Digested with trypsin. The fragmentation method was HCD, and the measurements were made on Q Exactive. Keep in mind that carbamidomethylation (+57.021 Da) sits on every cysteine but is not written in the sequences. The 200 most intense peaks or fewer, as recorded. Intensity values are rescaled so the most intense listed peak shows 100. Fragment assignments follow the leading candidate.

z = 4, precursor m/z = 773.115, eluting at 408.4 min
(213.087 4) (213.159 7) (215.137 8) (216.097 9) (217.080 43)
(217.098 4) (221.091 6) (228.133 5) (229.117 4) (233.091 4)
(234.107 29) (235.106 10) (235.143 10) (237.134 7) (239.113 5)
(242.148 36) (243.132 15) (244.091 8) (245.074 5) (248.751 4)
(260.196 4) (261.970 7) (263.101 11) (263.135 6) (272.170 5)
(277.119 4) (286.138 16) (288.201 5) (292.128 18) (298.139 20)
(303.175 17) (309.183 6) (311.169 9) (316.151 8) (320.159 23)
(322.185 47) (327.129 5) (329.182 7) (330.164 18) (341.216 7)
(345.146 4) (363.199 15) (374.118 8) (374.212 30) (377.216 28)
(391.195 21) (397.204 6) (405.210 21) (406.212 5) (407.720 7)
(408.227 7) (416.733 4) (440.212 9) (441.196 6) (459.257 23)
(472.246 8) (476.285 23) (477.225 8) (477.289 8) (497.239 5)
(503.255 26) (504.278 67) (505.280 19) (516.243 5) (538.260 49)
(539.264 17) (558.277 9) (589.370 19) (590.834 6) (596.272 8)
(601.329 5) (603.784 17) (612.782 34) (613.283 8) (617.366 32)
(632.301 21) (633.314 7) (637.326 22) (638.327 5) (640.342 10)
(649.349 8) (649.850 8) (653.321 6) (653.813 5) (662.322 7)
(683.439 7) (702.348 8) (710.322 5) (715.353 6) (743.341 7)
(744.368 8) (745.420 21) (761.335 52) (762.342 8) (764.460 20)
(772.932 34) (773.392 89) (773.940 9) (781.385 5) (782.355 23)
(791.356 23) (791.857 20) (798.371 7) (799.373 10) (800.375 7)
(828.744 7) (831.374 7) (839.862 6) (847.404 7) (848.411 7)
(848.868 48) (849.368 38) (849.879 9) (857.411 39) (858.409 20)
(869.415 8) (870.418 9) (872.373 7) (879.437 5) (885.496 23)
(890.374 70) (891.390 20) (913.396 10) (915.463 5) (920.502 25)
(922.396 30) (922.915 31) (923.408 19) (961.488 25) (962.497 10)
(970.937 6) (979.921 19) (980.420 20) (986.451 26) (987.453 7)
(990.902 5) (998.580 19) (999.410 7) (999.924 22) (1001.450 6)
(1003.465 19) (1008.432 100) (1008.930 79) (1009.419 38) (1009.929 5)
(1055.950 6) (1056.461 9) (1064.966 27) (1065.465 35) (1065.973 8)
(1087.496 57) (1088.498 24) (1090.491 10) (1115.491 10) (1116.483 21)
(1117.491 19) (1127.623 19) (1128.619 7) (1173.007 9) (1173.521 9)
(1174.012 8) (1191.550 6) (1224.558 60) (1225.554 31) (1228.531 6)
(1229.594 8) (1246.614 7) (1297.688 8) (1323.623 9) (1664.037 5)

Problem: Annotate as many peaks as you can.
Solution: 213.159 int VL, 215.137 int EL-CO, 216.097 int QS, 217.080 int SE, 221.091 int GY, 229.117 int EV, 235.106 int DF-CO, 235.143 int YV-CO, 237.134 int VH, 239.113 int HT, 242.148 b3, 243.132 int EL, 245.074 int DE, 263.101 int DF, 263.135 int YV, 277.119 int EF, 286.138 int LGD, 292.128 int AGY, 298.139 int VSE-H2O, 311.169 int LQS-H2O, 316.151 int VSE, 320.159 int GYV, 322.185 y2, 329.182 int LQS, 330.164 int SEL, 341.216 int VLQ, 374.118 int DEE, 377.216 a4, 391.195 int AGYV, 405.210 b4, 406.212 b4 isotope, 476.285 a5, 477.289 a5 isotope, 504.278 b5, 505.280 b5 isotope, 538.260 y4, 539.264 y4 isotope, 589.370 a6, 603.784 y10-H2O²⁺, 612.782 y10²⁺, 613.283 y10²⁺ isotope, 617.366 b6, 637.326 y5, 638.327 y5 isotope, 662.322 y11²⁺, 710.322 y18³⁺, 745.420 b7, 791.356 y13²⁺, 791.857 y13²⁺ isotope, 839.862 y14-H2O²⁺, 848.868 y14²⁺, 849.368 y14²⁺ isotope, 857.411 y7, 858.409 y7 isotope, 913.396 y15-H2O²⁺, 922.396 y15²⁺, 961.488 b9, 962.497 b9 isotope, 979.921 y16²⁺, 980.420 y16²⁺ isotope, 986.451 y8, 987.453 y8 isotope, 999.410 y17-H2O²⁺, 999.924 y17-NH3²⁺, 1008.432 y17²⁺, 1008.930 y17²⁺ isotope, 1056.461 y18-NH3²⁺, 1064.966 y18²⁺, 1065.465 y18²⁺ isotope, 1065.973 y18²⁺ 2nd isotope, 1087.496 y9, 1088.498 y9 isotope, 1173.007 y20²⁺, 1224.558 y10, 1225.554 y10 isotope, 1228.531 y21-NH3²⁺, 1229.594 b12-NH3, 1246.614 b12, 1323.623 y11

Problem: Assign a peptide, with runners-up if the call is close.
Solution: LAGYVLQSELGDFDEEVHTEGYVSEFR - confident, 99%

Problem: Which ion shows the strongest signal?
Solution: The ion y17²⁺ accounts for m/z 1008.432: the last 17 residues (GDFDEEVHTEGYVSEFR), charge 2+.